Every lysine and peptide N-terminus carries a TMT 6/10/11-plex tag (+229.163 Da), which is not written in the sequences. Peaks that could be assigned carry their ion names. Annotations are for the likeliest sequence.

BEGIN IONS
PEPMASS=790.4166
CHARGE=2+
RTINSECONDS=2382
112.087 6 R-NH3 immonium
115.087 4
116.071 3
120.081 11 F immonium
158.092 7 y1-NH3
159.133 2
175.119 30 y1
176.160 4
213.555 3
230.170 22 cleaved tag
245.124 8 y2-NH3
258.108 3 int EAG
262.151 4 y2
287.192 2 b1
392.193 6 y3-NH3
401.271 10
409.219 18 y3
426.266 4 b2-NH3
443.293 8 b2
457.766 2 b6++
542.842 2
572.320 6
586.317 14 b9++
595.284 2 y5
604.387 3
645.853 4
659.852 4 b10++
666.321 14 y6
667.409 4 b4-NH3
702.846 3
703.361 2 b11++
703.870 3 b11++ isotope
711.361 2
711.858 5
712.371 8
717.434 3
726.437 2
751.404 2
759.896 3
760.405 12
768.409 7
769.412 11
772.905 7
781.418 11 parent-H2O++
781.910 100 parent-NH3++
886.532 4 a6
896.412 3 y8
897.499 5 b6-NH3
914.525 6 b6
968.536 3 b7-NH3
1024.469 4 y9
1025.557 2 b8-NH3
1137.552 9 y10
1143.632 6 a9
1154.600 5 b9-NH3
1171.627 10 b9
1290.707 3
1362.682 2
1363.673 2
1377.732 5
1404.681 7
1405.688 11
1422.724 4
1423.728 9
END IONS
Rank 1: GRLQTEAGEFSR
Confidence: 99%
PTMs: only the fixed ones; Elemental formula: C64[13C]4H111N20[15N]O22; Precursor mass error: -8.3 ppm; Intensity explained: 70%; Measured neutral mass: 1578.819 Da; Residues whose order the peaks leave open: T5-E6, G8-E9

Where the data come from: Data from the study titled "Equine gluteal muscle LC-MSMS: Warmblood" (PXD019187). The sample material stems from Equus caballus. Recorded for this sample: strain: Warmblood; material: gluteus medius muscle; mixed groups: myofibrillar myopathy and control horses in one TMT10 set; extract: RIPA buffer protein extract, tryptic peptides. Protease: trypsin. The spectra were recorded on Q Exactive HF.